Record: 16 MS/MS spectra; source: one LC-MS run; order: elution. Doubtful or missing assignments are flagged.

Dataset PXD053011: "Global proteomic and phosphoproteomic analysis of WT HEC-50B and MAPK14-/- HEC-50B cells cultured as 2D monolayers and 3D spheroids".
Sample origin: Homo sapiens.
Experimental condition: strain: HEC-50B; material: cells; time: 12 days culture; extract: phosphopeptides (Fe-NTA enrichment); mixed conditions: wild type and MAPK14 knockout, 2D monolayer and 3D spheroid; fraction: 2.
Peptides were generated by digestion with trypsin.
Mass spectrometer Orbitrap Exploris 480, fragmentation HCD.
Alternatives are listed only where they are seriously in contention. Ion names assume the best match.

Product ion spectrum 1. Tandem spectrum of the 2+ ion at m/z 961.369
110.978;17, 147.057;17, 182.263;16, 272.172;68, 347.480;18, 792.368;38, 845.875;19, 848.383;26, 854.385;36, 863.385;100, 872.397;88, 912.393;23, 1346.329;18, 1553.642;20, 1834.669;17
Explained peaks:
- y2, 272.172
- b4, 792.368
- precursor-H3PO4^2, 912.393
Best match: [+304.2071]-NEEDEGHSNS[+79.9663]S[+79.9663]PR
Confidence: very low
Other possibilities: [+304.2071]-NEEDEGHS[+79.9663]NSS[+79.9663]PR [very low]
These differ only in where the modification sits.

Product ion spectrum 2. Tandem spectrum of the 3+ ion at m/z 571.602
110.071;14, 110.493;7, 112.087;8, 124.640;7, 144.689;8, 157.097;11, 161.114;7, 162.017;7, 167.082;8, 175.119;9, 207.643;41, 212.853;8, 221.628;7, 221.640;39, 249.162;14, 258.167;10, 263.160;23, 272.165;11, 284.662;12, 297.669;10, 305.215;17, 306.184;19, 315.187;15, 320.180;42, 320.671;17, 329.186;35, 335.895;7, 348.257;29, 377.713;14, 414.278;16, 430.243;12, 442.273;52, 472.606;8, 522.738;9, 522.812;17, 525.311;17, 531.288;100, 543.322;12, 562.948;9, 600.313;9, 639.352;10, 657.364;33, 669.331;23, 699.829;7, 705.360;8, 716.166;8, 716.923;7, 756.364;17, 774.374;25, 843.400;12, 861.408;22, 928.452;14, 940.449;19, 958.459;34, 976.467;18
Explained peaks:
- H immonium, 110.071
- R-NH3 immonium, 112.087
- b1^2, 221.640
- b2-H2O^2, 263.160
- b2^2, 272.165
- cleaved tag, 305.215
- b3-H2O^2, 320.180
- b3-NH3^2, 320.671
- b3^2, 329.186
- b4^2, 377.713
- a1, 414.278
- b1, 442.273
- b2-H2O, 525.311
- y5, 531.288
- b2, 543.322
- y6-H3PO4, 600.313
- b3-H2O, 639.352
- b3, 657.364
- y8-H3PO4, 774.374
- y9-H3PO4, 861.408
- y10-H3PO4, 958.459
Best match: [+304.2071]-HTNPSSSS[+79.9663]PGTRT
Confidence: moderate
Other possibilities: [+304.2071]-HTNPSS[+79.9663]SSPGTRT [very low]; [+304.2071]-HTNPSSS[+79.9663]SPGTRT [very low]
These differ only in where the modification sits.
Source protein: Transforming growth factor-beta receptor-associated protein 1 (TGFBRAP1, Q8WUH2)

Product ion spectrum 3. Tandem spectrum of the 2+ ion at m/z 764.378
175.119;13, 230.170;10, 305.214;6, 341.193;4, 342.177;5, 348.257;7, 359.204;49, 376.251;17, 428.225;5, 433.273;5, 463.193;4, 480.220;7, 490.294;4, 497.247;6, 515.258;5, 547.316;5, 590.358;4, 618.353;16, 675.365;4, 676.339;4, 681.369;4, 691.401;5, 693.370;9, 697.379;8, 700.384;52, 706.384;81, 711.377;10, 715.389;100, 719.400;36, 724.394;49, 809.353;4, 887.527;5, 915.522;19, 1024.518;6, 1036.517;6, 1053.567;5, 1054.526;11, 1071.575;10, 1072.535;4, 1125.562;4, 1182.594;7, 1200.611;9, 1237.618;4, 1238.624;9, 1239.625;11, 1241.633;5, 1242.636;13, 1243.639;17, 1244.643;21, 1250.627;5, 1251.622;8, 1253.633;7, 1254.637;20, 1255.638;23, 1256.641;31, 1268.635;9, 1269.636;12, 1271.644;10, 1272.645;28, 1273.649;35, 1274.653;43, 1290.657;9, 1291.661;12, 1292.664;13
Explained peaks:
- y1, 175.119
- cleaved tag, 305.214
- y3-H2O, 341.193
- y3-NH3, 342.177
- a1, 348.257
- y3, 359.204
- b1, 376.251
- y4-H3PO4, 428.225
- b2, 433.273
- b3, 490.294
- y5-H3PO4, 515.258
- b4, 547.316
- a5, 590.358
- b5, 618.353
- a6, 691.401
- y7-H3PO4, 711.377
- precursor-H3PO4^2, 715.389
- b6, 719.400
- y7, 809.353
- a8, 887.527
- b8, 915.522
- y12-H3PO4, 1054.526
- b10-H3PO4, 1071.575
Best match: [+304.2071]-AGGGATPVSS[+79.9663]PSR
Confidence: very high
Other possibilities: none close
PTMs: a TMTpro tag on the N-terminus and phosphorylation on S10
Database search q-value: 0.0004
Source protein: Microtubule cross-linking factor 1 (MTCL1, Q9Y4B5)

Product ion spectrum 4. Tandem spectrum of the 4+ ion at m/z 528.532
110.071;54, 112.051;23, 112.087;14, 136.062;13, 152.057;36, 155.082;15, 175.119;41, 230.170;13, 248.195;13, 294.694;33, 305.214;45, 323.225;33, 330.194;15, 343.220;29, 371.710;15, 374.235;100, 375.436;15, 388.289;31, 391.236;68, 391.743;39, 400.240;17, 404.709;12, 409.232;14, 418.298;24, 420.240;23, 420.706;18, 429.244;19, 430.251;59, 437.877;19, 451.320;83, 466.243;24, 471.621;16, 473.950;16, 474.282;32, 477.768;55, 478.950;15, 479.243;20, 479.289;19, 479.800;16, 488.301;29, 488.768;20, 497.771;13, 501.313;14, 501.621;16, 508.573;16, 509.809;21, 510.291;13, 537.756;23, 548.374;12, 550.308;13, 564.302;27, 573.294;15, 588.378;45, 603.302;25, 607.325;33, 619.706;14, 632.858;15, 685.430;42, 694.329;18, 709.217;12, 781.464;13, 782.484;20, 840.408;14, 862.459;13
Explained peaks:
- H immonium, 110.071
- R-NH3 immonium, 112.087
- y2^2, 294.694
- cleaved tag, 305.214
- y3^2, 343.220
- y4^2, 391.743
- b5-H3PO4^2, 420.240
- y1, 451.320
- internal-PRPD, 466.243
- b6-H3PO4^2, 488.768
- b6^2, 537.756
- y2, 588.378
- internal-PRPDH, 603.302
- y3, 685.430
- y4, 782.484
Best match: [+304.2071]-S[+79.9663]PRPDHPGTPPHK[+304.2071]
Confidence: very high
Other possibilities: none close
PTMs: a TMTpro tag on the N-terminus, phosphorylation on S1 and a TMTpro tag on K13
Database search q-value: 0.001
Source protein: Wee1-like protein kinase (WEE1, P30291)

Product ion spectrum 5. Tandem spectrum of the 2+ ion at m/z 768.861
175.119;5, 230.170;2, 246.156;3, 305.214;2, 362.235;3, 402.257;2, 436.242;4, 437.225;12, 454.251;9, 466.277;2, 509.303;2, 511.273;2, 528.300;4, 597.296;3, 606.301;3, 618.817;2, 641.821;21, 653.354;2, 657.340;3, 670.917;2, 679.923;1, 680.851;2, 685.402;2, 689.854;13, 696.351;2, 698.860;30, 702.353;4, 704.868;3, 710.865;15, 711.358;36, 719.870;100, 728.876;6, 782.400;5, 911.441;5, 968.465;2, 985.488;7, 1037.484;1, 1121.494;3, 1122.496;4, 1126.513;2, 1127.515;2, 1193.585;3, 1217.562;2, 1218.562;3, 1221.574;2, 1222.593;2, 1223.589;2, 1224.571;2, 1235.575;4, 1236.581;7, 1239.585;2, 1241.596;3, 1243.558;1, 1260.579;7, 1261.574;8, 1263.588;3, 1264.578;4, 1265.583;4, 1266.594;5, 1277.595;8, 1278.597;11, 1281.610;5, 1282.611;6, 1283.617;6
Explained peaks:
- y1, 175.119
- y2, 246.156
- cleaved tag, 305.214
- b1, 362.235
- y3, 402.257
- b2, 509.303
- y5-H3PO4, 528.300
- b9-H3PO4^2, 597.296
- b4, 653.354
- y6-H3PO4, 657.340
- precursor-H3PO4^2, 719.870
- b5, 782.400
- b6, 911.441
- b7, 968.465
- b8-H3PO4, 1037.484
- b9-H3PO4, 1193.585
Best match: [+304.2071]-GFGSEEGS[+79.9663]RAR
Confidence: very high
Other possibilities: none close
PTMs: a TMTpro tag on the N-terminus and phosphorylation on S8
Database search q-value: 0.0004
Source protein: RNA-binding protein 8A (RBM8A, Q9Y5S9)

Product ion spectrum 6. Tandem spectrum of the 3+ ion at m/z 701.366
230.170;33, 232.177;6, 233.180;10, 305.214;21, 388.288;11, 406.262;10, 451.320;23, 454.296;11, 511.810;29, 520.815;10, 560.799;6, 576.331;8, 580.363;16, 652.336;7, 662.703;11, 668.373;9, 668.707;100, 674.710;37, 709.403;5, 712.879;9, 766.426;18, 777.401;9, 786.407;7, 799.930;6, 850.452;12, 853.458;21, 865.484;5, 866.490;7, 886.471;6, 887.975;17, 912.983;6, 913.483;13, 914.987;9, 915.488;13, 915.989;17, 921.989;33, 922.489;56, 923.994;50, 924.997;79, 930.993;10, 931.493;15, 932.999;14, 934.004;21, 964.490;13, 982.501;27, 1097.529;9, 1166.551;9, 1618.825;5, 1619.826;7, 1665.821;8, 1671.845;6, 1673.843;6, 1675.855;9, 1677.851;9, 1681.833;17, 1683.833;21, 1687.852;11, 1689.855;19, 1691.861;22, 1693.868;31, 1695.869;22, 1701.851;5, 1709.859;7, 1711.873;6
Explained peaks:
- cleaved tag, 305.214
- b1, 406.262
- y1, 451.320
- b3-H3PO4^2, 454.296
- b4-H3PO4^2, 511.810
- b4^2, 560.799
- b5-H3PO4^2, 576.331
- y2, 580.363
- precursor-H3PO4^3, 668.707
- y3, 709.403
- b8-H3PO4^2, 712.879
- y4, 766.426
- b9-H3PO4^2, 777.401
- y9-H3PO4^2, 799.930
- y5, 853.458
- y6-H2O, 964.490
- y6, 982.501
- y7, 1097.529
- y8-H3PO4, 1166.551
Best match: [+304.2071]-TK[+304.2071]S[+79.9663]DESGEEK[+304.2071]
Confidence: very high
Other possibilities: none close
PTMs: a TMTpro tag on the N-terminus, a TMTpro tag on K2, phosphorylation on S3 and a TMTpro tag on K10
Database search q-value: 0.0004
Source protein: La-related protein 1 (LARP1, Q6PKG0)

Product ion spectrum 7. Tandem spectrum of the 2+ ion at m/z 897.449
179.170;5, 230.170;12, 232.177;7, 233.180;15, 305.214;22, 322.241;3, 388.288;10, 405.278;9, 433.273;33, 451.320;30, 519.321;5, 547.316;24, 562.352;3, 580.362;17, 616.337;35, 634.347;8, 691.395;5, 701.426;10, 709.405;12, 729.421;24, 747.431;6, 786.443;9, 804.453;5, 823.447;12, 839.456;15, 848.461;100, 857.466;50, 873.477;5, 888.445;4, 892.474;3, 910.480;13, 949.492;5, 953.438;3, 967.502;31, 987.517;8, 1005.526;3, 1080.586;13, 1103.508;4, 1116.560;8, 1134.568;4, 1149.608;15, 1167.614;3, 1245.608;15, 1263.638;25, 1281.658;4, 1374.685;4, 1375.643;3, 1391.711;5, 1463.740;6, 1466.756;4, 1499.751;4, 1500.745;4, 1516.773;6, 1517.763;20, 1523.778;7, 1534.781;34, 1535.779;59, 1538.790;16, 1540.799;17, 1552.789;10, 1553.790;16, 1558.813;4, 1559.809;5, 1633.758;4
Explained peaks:
- cleaved tag, 305.214
- a1, 405.278
- b1, 433.273
- y1, 451.320
- a2, 519.321
- b2, 547.316
- y2-H2O, 562.352
- y2, 580.362
- b3-H3PO4, 616.337
- y3-H2O, 691.395
- y3, 709.405
- b4-H3PO4, 729.421
- b5-H3PO4, 786.443
- y4, 823.447
- precursor-H3PO4^2, 848.461
- b6-H3PO4, 873.477
- precursor-H2O^2, 888.445
- y5-H2O, 892.474
- y5, 910.480
- y6-H2O, 949.492
- b6-H2O, 953.438
- y6, 967.502
- b7-H3PO4, 987.517
- y7, 1080.586
- b8-H3PO4, 1116.560
- y8-H3PO4, 1149.608
- b9-H3PO4, 1245.608
Best match: [+304.2071]-QNS[+79.9663]LGSNEEK[+304.2071]
Confidence: low
Other possibilities: [+304.2071]-QNSLGS[+79.9663]NEEK[+304.2071] [very low]
These differ only in where the modification sits.
Source protein: WW domain-binding protein 4 (WBP4, O75554)

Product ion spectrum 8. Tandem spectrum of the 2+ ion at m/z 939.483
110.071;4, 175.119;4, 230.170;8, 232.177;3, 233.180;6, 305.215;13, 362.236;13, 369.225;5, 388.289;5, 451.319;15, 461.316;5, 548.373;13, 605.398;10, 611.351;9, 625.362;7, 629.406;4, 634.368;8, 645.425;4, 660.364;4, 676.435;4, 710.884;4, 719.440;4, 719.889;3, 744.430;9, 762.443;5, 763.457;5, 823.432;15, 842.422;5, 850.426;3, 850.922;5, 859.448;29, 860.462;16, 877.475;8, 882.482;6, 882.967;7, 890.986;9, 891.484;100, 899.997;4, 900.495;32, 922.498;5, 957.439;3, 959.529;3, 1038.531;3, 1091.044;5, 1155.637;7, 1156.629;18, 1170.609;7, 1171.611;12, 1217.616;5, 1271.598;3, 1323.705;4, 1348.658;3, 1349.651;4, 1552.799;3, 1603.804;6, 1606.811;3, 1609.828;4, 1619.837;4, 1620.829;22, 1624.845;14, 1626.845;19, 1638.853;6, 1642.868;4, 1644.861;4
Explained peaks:
- y1, 175.119
- cleaved tag, 305.215
- b1, 362.236
- y3, 369.225
- b4-H3PO4, 625.362
- y6, 634.368
- y12, 1155.637
- b14, 1606.811
Best match: [+304.2071]-GPPS[+79.9663]PGPAAQPPAPPR
Confidence: high
Other possibilities: none close
PTMs: a TMTpro tag on the N-terminus and phosphorylation on S4
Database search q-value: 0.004
Source protein: Selenoprotein N (SELENON, Q9NZV5)

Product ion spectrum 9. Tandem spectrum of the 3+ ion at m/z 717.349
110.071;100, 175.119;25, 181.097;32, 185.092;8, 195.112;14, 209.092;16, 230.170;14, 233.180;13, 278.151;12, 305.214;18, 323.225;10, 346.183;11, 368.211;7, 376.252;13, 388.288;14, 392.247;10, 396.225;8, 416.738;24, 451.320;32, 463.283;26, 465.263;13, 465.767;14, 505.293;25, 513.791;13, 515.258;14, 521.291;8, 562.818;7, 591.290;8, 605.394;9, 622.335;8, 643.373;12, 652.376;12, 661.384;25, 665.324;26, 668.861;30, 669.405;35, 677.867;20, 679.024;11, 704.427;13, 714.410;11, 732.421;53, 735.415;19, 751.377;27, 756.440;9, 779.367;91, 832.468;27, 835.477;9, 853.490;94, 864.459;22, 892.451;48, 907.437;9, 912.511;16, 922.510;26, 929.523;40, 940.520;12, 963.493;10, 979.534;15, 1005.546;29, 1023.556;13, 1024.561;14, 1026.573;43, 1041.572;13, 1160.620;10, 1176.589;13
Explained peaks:
- H immonium, 110.071
- y1, 175.119
- cleaved tag, 305.214
- b1, 376.252
- internal-PGIQ, 396.225
- b2, 505.293
- b6^2, 515.258
- y6-NH3, 652.376
- b3, 665.324
- y6, 669.405
- a4, 751.377
- y7, 756.440
- b4, 779.367
- y8-H2O, 835.477
- y8, 853.490
- a5, 864.459
- b5, 892.451
- y9-H3PO4, 922.510
- y10-H3PO4, 1023.556
- y10-H3PO4 isotope, 1024.561
- y11-H3PO4, 1160.620
Best match: [+304.2071]-AEC[+57.0215]NIHTS[+79.9663]PSPGIQVR
Confidence: moderate
Other possibilities: [+304.2071]-AEC[+57.0215]NIHT[+79.9663]SPSPGIQVR [very low]
These differ only in where the modification sits.
Source protein: Ankyrin repeat family A protein 2 (ANKRA2, Q9H9E1)

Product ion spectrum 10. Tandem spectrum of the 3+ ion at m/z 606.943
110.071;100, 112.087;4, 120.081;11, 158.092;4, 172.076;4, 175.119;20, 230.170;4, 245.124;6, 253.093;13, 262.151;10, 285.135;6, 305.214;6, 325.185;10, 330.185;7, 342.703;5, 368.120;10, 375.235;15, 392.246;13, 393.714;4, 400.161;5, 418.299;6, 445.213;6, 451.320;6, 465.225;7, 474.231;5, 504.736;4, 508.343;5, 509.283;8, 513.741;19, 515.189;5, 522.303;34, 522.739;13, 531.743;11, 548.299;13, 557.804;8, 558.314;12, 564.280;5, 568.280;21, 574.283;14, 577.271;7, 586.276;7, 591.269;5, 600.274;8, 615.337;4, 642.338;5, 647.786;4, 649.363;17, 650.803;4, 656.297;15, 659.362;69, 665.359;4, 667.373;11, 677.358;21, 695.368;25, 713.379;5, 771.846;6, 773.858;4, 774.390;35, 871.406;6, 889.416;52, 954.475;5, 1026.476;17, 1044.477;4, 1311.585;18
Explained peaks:
- H immonium, 110.071
- R-NH3 immonium, 112.087
- F immonium, 120.081
- y1-NH3, 158.092
- y1, 175.119
- y2-NH3, 245.124
- internal-HD, 253.093
- y2, 262.151
- internal-FH, 285.135
- cleaved tag, 305.214
- y5^2, 330.185
- internal-HDD, 368.120
- y3, 375.235
- b1, 392.246
- internal-FHD, 400.161
- y7^2, 445.213
- b6-H3PO4^2, 474.231
- y8-H2O^2, 504.736
- y8^2, 513.741
- internal-FHDD, 515.189
- y4, 522.303
- b7-H3PO4^2, 531.743
- b3-H3PO4, 548.299
- precursor-H3PO4^3, 574.283
- b8-H3PO4^2, 600.274
- y5-NH3, 642.338
- y5, 659.362
- b4-H3PO4, 695.368
- b11-H3PO4^2, 773.858
- y6, 774.390
- y7-H2O, 871.406
- y7, 889.416
- y8, 1026.476
Best match: [+304.2071]-SS[+79.9663]SFHDDHFLSR
Confidence: low
Other possibilities: [+304.2071]-SSS[+79.9663]FHDDHFLSR [low]
These differ only in where the modification sits.
Source protein: Centrosomal protein of 112 kDa (CEP112, Q8N8E3)

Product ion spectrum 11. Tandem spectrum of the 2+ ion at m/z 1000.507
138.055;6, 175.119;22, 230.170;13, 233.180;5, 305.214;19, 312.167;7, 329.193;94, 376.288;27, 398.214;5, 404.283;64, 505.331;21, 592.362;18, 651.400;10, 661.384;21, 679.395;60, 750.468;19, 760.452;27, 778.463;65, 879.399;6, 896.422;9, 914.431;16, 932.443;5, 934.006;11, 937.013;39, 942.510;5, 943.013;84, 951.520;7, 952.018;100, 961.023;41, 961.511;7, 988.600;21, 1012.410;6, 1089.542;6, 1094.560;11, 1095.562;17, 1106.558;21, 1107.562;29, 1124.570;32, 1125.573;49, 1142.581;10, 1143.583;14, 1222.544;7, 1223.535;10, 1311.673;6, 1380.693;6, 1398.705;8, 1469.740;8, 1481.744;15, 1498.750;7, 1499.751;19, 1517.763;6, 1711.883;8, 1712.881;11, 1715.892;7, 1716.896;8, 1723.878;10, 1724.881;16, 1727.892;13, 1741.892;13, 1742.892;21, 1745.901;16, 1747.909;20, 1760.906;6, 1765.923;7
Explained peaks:
- y1, 175.119
- cleaved tag, 305.214
- y3-NH3, 312.167
- y3, 329.193
- a1, 376.288
- y4-H3PO4, 398.214
- b1, 404.283
- b2, 505.331
- b3, 592.362
- a4, 651.400
- b4-H2O, 661.384
- b4, 679.395
- a5, 750.468
- b5-H2O, 760.452
- b5, 778.463
- y10-H3PO4, 914.431
- precursor-H3PO4^2, 951.520
- b7, 988.600
- y10, 1012.410
- y12-H3PO4, 1124.570
- y12, 1222.544
- y16-H3PO4, 1498.750
Best match: [+304.2071]-VTSSVPLPSGSTSS[+79.9663]PGR
Confidence: high
Other possibilities: none close
PTMs: a TMTpro tag on the N-terminus and phosphorylation on S14
Source protein: Sorting nexin-17 (SNX17, Q15036)

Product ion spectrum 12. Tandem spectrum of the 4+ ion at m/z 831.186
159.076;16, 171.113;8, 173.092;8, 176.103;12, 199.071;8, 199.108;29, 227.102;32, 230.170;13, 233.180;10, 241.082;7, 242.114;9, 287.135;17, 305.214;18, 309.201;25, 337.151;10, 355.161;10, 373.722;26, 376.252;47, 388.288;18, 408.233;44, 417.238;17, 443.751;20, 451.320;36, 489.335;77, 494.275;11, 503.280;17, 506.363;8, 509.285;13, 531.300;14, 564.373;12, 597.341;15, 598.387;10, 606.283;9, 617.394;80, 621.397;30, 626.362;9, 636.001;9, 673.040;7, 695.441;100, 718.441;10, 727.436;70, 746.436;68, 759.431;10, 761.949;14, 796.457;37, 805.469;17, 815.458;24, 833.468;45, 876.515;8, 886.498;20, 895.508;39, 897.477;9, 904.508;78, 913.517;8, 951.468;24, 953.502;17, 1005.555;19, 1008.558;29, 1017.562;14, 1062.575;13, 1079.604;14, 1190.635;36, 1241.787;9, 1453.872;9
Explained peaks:
- internal-SA, 159.076
- internal-PT-CO, 171.113
- internal-AT, 173.092
- internal-PT, 199.108
- internal-PE, 227.102
- internal-TGQ, 287.135
- cleaved tag, 305.214
- internal-QPE-H2O, 337.151
- internal-QPE, 355.161
- b1, 376.252
- y1, 451.320
- b2, 489.335
- y4^2, 564.373
- y2, 598.387
- b3, 617.394
- y5^2, 621.397
- y11^3, 636.001
- y3, 695.441
- a4, 718.441
- y7^2, 727.436
- b4, 746.436
- internal-PDNK[+304.2071], 759.431
- y8-H3PO4^2, 761.949
- y9-H3PO4^2, 805.469
- b5-H2O, 815.458
- b5, 833.468
- a6, 876.515
- b6-H2O, 886.498
- b6, 904.508
- y11^2, 953.502
- b7, 1005.555
- y13-H3PO4^2, 1017.562
- b8, 1062.575
- b9, 1190.635
- y5, 1241.787
- y7, 1453.872
Best match: [+304.2071]-ALQESATGQPEPTSS[+79.9663]PDNK[+304.2071]PFK[+304.2071]
Confidence: high
Other possibilities: none close
PTMs: a TMTpro tag on the N-terminus, phosphorylation on S15, a TMTpro tag on K19 and a TMTpro tag on K22
Source protein: Zinc finger homeobox protein 3 (ZFHX3, Q15911)

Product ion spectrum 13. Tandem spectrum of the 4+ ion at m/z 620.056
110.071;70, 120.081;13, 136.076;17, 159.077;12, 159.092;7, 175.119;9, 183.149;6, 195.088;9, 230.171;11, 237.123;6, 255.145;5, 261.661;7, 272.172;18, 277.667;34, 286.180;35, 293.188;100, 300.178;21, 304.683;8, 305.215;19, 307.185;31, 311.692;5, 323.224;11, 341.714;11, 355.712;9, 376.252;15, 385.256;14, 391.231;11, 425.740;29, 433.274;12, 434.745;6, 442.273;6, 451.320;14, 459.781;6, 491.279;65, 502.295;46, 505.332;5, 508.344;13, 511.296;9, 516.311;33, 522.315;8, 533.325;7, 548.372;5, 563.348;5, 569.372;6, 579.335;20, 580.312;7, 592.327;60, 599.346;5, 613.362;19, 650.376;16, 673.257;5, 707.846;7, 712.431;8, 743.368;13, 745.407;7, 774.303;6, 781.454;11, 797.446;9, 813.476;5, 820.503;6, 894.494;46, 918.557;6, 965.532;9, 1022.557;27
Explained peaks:
- H immonium, 110.071
- F immonium, 120.081
- Y immonium, 136.076
- y1, 175.119
- y2-NH3, 255.145
- y4^2, 261.661
- y2, 272.172
- cleaved tag, 305.215
- y3, 385.256
- b1, 433.274
- b2-H3PO4, 502.295
- y4, 522.315
- y5, 579.335
- y11^2, 580.312
- b3-H3PO4, 599.346
- y6, 650.376
- b10-H3PO4^2, 707.846
- b4-H3PO4, 712.431
- b11-H3PO4^2, 743.368
- y7, 797.446
- b5-H3PO4, 813.476
- y8, 894.494
- y9, 965.532
- y10, 1022.557
Best match: [+304.2071]-QS[+79.9663]PLTYEDHGAPFAGHLPR
Confidence: very high
Other possibilities: none close
PTMs: a TMTpro tag on the N-terminus and phosphorylation on S2
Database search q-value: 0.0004
Source protein: Nuclear receptor corepressor 2 (NCOR2, Q9Y618)

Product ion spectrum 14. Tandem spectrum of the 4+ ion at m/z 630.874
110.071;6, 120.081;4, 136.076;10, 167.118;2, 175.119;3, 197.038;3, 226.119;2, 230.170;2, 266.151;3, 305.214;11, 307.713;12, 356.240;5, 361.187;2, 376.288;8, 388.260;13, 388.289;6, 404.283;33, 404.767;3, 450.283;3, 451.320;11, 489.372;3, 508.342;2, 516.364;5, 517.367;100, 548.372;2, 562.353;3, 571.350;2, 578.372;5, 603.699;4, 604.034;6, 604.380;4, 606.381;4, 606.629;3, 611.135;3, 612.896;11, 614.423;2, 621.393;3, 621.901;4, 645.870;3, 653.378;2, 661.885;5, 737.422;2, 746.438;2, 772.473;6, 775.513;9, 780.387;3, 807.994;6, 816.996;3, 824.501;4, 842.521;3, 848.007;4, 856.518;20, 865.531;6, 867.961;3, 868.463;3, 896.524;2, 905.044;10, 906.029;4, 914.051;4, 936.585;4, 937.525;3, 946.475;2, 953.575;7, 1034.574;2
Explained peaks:
- Y immonium, 136.076
- internal-PAG, 226.119
- internal-PPA, 266.151
- cleaved tag, 305.214
- a1, 376.288
- y4^2, 388.260
- b1, 404.283
- y1, 451.320
- a2, 489.372
- b2, 517.367
- precursor-H3PO4^4, 606.381
- precursor-H3PO4^4 isotope, 606.629
- y8-H3PO4^2, 612.896
- b3, 614.423
- y8-NH3^2, 653.378
- y8^2, 661.885
- y11-H3PO4^2, 772.473
- y4, 775.513
- y12-H3PO4^2, 807.994
- b13-H3PO4^2, 824.501
- y13-H3PO4^2, 856.518
- y14-H3PO4^2, 905.044
- b7, 936.585
- y15-H3PO4^2, 953.575
Best match: [+304.2071]-VLPPPAGYVPIRT[+79.9663]PARK[+304.2071]
Confidence: very high
Other possibilities: none close
PTMs: a TMTpro tag on the N-terminus, phosphorylation on T13 and a TMTpro tag on K17
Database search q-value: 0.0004
Source protein: Splicing factor 3B subunit 1 (SF3B1, O75533)

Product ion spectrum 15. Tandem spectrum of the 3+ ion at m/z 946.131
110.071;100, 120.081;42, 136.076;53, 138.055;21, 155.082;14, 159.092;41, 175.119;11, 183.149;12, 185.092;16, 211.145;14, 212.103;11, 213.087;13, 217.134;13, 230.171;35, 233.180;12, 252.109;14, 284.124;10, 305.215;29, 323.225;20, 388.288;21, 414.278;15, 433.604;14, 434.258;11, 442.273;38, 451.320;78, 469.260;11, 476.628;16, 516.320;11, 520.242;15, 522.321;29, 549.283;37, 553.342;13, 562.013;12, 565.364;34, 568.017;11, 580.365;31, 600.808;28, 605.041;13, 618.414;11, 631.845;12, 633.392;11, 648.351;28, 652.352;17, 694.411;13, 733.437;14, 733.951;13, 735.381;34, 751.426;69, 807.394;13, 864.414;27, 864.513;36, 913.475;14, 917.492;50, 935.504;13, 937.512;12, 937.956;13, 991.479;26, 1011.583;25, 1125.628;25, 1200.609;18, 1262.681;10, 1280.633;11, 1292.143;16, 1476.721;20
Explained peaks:
- H immonium, 110.071
- F immonium, 120.081
- internal-PG, 155.082
- internal-HN, 252.109
- internal-PGE, 284.124
- cleaved tag, 305.215
- b1, 434.258
- y1, 451.320
- b2, 549.283
- y2, 565.364
- y8^2, 631.845
- b3, 648.351
- y3, 694.411
- b4, 735.381
- y4, 751.426
- b12-H3PO4^2, 807.394
- b13-H3PO4^2, 864.414
- y5, 864.513
- precursor-H3PO4^3, 913.475
- b6-H3PO4, 917.492
- b14-H3PO4^2, 937.956
- y6, 1011.583
- y7, 1125.628
- b9-H3PO4, 1200.609
- y8, 1262.681
- b11-H3PO4, 1476.721
Best match: [+304.2071]-EDVSIS[+79.9663]PGEFEHNFLGENK[+304.2071]
Confidence: high
Other possibilities: none close
PTMs: a TMTpro tag on the N-terminus, phosphorylation on S6 and a TMTpro tag on K19
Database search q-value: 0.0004
Source protein: M-phase phosphoprotein 9 (MPHOSPH9, Q99550)

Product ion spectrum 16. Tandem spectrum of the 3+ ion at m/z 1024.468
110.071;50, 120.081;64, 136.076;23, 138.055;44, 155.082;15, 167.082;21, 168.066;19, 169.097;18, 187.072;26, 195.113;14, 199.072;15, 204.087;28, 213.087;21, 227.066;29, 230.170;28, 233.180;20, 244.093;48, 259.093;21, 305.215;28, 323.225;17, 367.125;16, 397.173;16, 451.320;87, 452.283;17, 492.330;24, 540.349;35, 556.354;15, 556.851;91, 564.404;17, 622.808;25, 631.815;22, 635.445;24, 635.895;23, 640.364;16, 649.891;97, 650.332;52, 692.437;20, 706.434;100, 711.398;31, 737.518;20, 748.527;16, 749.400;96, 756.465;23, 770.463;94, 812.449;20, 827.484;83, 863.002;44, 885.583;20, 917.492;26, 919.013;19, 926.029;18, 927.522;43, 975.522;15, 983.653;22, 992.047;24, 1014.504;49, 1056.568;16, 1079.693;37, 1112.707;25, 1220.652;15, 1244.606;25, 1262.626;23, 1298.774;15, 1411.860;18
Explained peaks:
- F immonium, 120.081
- internal-EG, 187.072
- y2-H2O, 244.093
- internal-EE, 259.093
- cleaved tag, 305.215
- b3^2, 492.330
- b4^2, 556.851
- b5^2, 649.891
- b6^2, 706.434
- b1, 737.518
- b7^2, 770.463
- b8^2, 827.484
- b9^2, 863.002
- b10-NH3^2, 919.013
- b10^2, 927.522
- b3, 983.653
- b11^2, 992.047
- b12^2, 1056.568
- b5, 1298.774
- b6, 1411.860
Best match: [+304.2071]-K[+304.2071]FVEWLQNAEEESES[+79.9663]EGEEN
Confidence: moderate
Other possibilities: [+304.2071]-K[+304.2071]FVEWLQNAEEES[+79.9663]ESEGEEN [very low]
These differ only in where the modification sits.
Source protein: eIF5-mimic protein 1 (BZW2, Q9Y6E2)